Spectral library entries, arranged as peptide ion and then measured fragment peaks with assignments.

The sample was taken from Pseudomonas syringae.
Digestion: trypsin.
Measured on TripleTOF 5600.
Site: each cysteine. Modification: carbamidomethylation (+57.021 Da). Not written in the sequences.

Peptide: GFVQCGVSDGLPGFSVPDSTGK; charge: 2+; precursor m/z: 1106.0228
604.290 ... 100.0 y6+ / 1091.531 ... 98.0 y11+ / 1091.571 ... 27.7 / 1120.482 ... 20.0 / 604.319 ... 17.9 / 790.394 ... 16.8 y8+ / 1120.524 ... 15.9 b11+ / 1092.516 ... 15.5 a11+ / 1261.647 ... 15.5 y13+ / 1463.674 ... 14.4
703.366 ... 14.3 y7+ / 1463.712 ... 14.3 y15+ / 1102.521 ... 13.1 / 604.260 ... 12.1 / 592.254 ... 9.8 b5+ / 1204.614 ... 9.8 y12+ / 1376.632 ... 9.8 / 950.398 ... 8.8 b9+ / 392.216 ... 8.7 y4+ / 1102.458 ... 8.7
1464.734 ... 8.7 / 1121.509 ... 7.7 / 205.100 ... 7.6 b2+ / 586.274 ... 7.6 y6-H2O+ / 720.339 ... 7.6 / 748.339 ... 7.6 b7+ / 1073.527 ... 7.6 y11-H2O+ / 1488.653 ... 6.9 / 1589.744 ... 6.6 b16-H2O+ / 389.186 ... 6.5
470.242 ... 6.5 / 790.359 ... 6.5 / 1376.696 ... 6.5 y14+ / 1562.756 ... 6.5 y16+ / 371.176 ... 5.8 / 1508.658 ... 5.8 b15+ / 375.209 ... 5.7 / 376.209 ... 5.7 / 329.089 ... 5.5 / 1421.643 ... 5.5 b14+
1007.414 ... 5.5 b10+ / 400.162 ... 5.5 / 519.181 ... 5.5 / 586.299 ... 5.5 / 790.417 ... 5.5 / 1262.627 ... 5.5 / 1400.781 ... 5.5 / 474.281 ... 4.7 / 593.231 ... 4.7 / 817.377 ... 4.7 b8-H2O+
445.184 ... 4.7 int VQCG / 532.216 ... 4.7 / 483.230 ... 4.4 / 689.290 ... 4.4 / 228.131 ... 4.4 int VQ / 428.159 ... 4.4 / 464.203 ... 4.4 / 559.248 ... 4.4 / 674.316 ... 4.4 / 687.234 ... 4.4
1158.636 ... 4.2 / 629.225 ... 3.7 / 130.096 ... 3.6 / 238.087 ... 3.6
Estimated confidence: 99%

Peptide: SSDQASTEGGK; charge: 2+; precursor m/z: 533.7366
578.277 ... 100.0 y6+ / 649.318 ... 98.3 y7+ / 892.402 ... 85.8 y9+ / 1066.461 ... 54.7 parent+ / 777.377 ... 42.2 y8+ / 261.154 ... 34.9 y3+ / 491.242 ... 27.5 y5+ / 760.350 ... 26.4 y8-NH3+ / 272.086 ... 24.5 b3-H2O+ / 1048.457 ... 21.5
244.093 ... 20.4 int DQ / 489.194 ... 18.1 b5+ / 175.071 ... 16.7 b2+ / 390.199 ... 16.3 y4+ / 307.125 ... 14.2 / 147.076 ... 12.4 a2+ / 650.329 ... 12.2 / 418.158 ... 12.0 b4+ / 290.099 ... 10.9 b3+ / 892.405 ... 10.7
650.311 ... 10.6 / 760.318 ... 9.6 / 875.374 ... 9.6 y9-NH3+ / 875.366 ... 8.3 / 857.357 ... 7.9 / 777.345 ... 7.7 / 1030.441 ... 7.1 / 979.430 ... 7.1 y10+ / 315.130 ... 6.7 int DQA / 372.186 ... 6.6 y4-H2O+
129.065 ... 5.5 / 874.375 ... 5.3 y9-H2O+ / 400.146 ... 5.3 b4-H2O+ / 759.369 ... 5.2 / 133.060 ... 5.2 / 962.406 ... 5.1 y10-NH3+ / 157.059 ... 4.8 b2-H2O+ / 759.359 ... 4.8 y8-H2O+ / 204.135 ... 4.7 y2+ / 471.185 ... 4.5 b5-H2O+
331.121 ... 4.3 / 472.181 ... 4.2 / 631.296 ... 4.2 y7-H2O+ / 203.065 ... 4.2 int SD / 102.053 ... 4.1 / 436.149 ... 4.0 / 761.342 ... 3.9 / 401.129 ... 3.7 b4-NH3+ / 353.147 ... 3.6 / 454.157 ... 3.5
226.080 ... 3.5 / 402.160 ... 3.4 int SDQA / 444.172 ... 3.4 / 472.158 ... 3.4 b5-NH3+ / 875.397 ... 3.3 / 270.107 ... 3.3 / 1031.418 ... 3.3 / 979.444 ... 3.0 / 147.111 ... 2.9 y1+ / 944.408 ... 2.8
961.439 ... 2.6 y10-H2O+ / 669.264 ... 2.5 / 356.108 ... 2.5 / 384.155 ... 2.5
Estimated confidence: 99%

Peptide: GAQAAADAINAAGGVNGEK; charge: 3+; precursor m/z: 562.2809
660.331 ... 100.0 y7+ / 731.366 ... 55.2 y8+ / 916.446 ... 43.2 y10+ / 656.298 ... 21.6 b8+ / 802.408 ... 14.9 y9+ / 257.121 ... 12.3 b3+ / 603.309 ... 11.6 y6+ / 447.218 ... 11.1 y4+ / 803.394 ... 9.8 / 769.383 ... 9.6 b9+
470.233 ... 8.9 b6+ / 737.311 ... 8.1 / 528.242 ... 8.0 / 333.175 ... 7.8 y3+ / 329.146 ... 7.8 int AAAD / 399.194 ... 7.7 b5+ / 328.161 ... 7.3 b4+ / 101.070 ... 7.3 a2+ / 567.242 ... 6.3 b7-H2O+ / 585.261 ... 6.3 b7+
802.379 ... 6.2 / 529.260 ... 5.9 y5-NH3+ / 954.462 ... 5.8 b11+ / 883.435 ... 5.8 b10+ / 556.275 ... 5.8 parent-H2O+++ / 354.179 ... 5.6 / 638.297 ... 5.4 b8-H2O+ / 908.413 ... 5.4 / 954.456 ... 5.4 / 311.139 ... 5.2 b4-NH3+
769.358 ... 5.1 / 735.312 ... 4.9 / 546.290 ... 4.8 y5+ / 371.195 ... 4.8 / 399.208 ... 4.7 / 257.132 ... 4.7 / 883.407 ... 4.7 / 627.298 ... 4.7 / 909.441 ... 4.5 / 400.173 ... 4.4
732.382 ... 4.4 / 129.064 ... 4.3 b2+ / 1123.483 ... 4.3 / 457.199 ... 4.3 / 883.438 ... 4.3 / 271.138 ... 4.2 int AQA / 1029.519 ... 4.2 y11+ / 905.394 ... 4.1 / 258.107 ... 4.0 int AAD / 643.318 ... 3.9
513.261 ... 3.8 / 755.374 ... 3.8 / 905.424 ... 3.8 / 623.313 ... 3.8 / 641.325 ... 3.8 / 883.454 ... 3.6 / 812.397 ... 3.6 / 621.258 ... 3.6 / 497.196 ... 3.5 / 661.365 ... 3.4
382.175 ... 3.4 b5-NH3+ / 698.352 ... 3.4 / 731.363 ... 3.4 / 639.282 ... 3.4 b8-NH3+
Estimated confidence: 99%

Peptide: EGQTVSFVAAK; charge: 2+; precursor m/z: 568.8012
622.356 ... 100.0 y6+ / 822.469 ... 42.4 y8+ / 721.426 ... 26.6 y7+ / 380.157 ... 24.6 / 398.164 ... 18.9 b4-H2O+ / 289.186 ... 16.8 y3+ / 297.118 ... 13.5 b3-H2O+ / 479.226 ... 10.7 / 1100.570 ... 10.2 / 388.253 ... 10.2 y4+
535.330 ... 8.2 y5+ / 721.401 ... 8.1 / 721.450 ... 8.1 / 1136.585 ... 7.3 / 218.147 ... 6.4 y2+ / 405.215 ... 5.5 int SFVA / 1118.574 ... 5.5 / 334.175 ... 5.5 int VSF / 315.131 ... 5.4 b3+ / 235.107 ... 5.1 int SF
497.236 ... 5.1 b5-H2O+ / 1093.525 ... 4.9 / 466.765 ... 4.8 y9-H2O++ / 469.243 ... 4.8 / 186.085 ... 4.5 int GQ / 169.060 ... 4.4 b2-H2O+ / 451.232 ... 4.2 / 546.768 ... 4.1 / 147.114 ... 4.1 y1+ / 623.374 ... 3.9
497.216 ... 3.8 / 823.455 ... 3.8 / 363.131 ... 3.7 / 381.129 ... 3.6 / 434.200 ... 3.6 / 451.219 ... 3.3 / 713.322 ... 3.3 / 476.255 ... 3.2 / 416.177 ... 3.0 b4+ / 452.208 ... 3.0
515.247 ... 3.0 b5+ / 587.318 ... 2.8 / 316.157 ... 2.4 / 213.086 ... 2.4 / 280.091 ... 2.4 / 584.264 ... 2.4 b6-H2O+ / 812.388 ... 2.4 / 915.504 ... 2.3 / 542.288 ... 2.2 / 459.258 ... 2.1
370.169 ... 2.1 / 658.352 ... 2.1 / 1007.554 ... 2.0 y10+ / 204.097 ... 2.0 / 823.503 ... 2.0 / 129.101 ... 1.9 y1-H2O+ / 207.112 ... 1.9 int SF-CO / 417.216 ... 1.9 / 933.503 ... 1.8 y9-NH3+ / 297.137 ... 1.8
101.071 ... 1.8 immonium Q / 129.062 ... 1.8 / 399.143 ... 1.8 b4-NH3+ / 480.211 ... 1.8
Estimated confidence: 99%

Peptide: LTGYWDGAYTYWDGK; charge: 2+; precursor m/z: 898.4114
1175.517 ... 100.0 / 1361.556 ... 89.5 / 1060.494 ... 76.0 / 1361.589 ... 74.4 y11+ / 1175.486 ... 68.8 y10+ / 505.242 ... 63.8 y4+ / 1175.464 ... 63.1 / 668.316 ... 62.6 y5+ / 1361.534 ... 61.0 / 1581.618 ... 60.6
1060.468 ... 58.0 y9+ / 769.334 ... 57.4 / 407.228 ... 46.0 a4+ / 254.149 ... 42.6 b3-H2O+ / 1581.683 ... 42.6 y13+ / 769.375 ... 37.0 / 204.134 ... 36.9 y2+ / 136.074 ... 34.7 immonium Y / 319.155 ... 31.2 / 322.132 ... 31.2
215.143 ... 29.2 / 407.246 ... 28.4 / 621.304 ... 28.4 b5+ / 932.390 ... 28.4 / 932.430 ... 28.4 y7+ / 1110.498 ... 26.4 b10-H2O+ / 1060.432 ... 26.4 / 1361.654 ... 25.6 / 864.394 ... 23.8 b8+ / 435.228 ... 23.5 b4+
1343.566 ... 22.8 y11-H2O+ / 465.172 ... 22.7 / 653.254 ... 22.7 / 668.278 ... 22.7 / 246.127 ... 20.7 / 736.329 ... 20.7 b6+ / 159.089 ... 20.5 immonium W / 508.215 ... 19.9 / 593.310 ... 19.9 a5+ / 1003.462 ... 19.9 y8+
1175.545 ... 19.9 / 1175.587 ... 17.1 / 197.135 ... 17.0 / 681.302 ... 17.0 y11++ / 733.279 ... 17.0 / 933.416 ... 17.0 / 785.364 ... 15.7 / 440.191 ... 15.3 / 1316.559 ... 15.0 / 187.144 ... 15.0 a2+
650.251 ... 15.0 / 1027.454 ... 14.3 b9+ / 272.161 ... 14.2 b3+ / 294.145 ... 14.2 / 322.153 ... 14.2 / 342.109 ... 14.2 / 490.191 ... 14.2 / 522.196 ... 14.2 / 623.255 ... 14.2 / 676.280 ... 14.2
889.401 ... 14.2 parent-H2O++ / 1291.561 ... 14.2 b11+ / 846.378 ... 12.9 b8-H2O+ / 1397.673 ... 12.2
Estimated confidence: 99%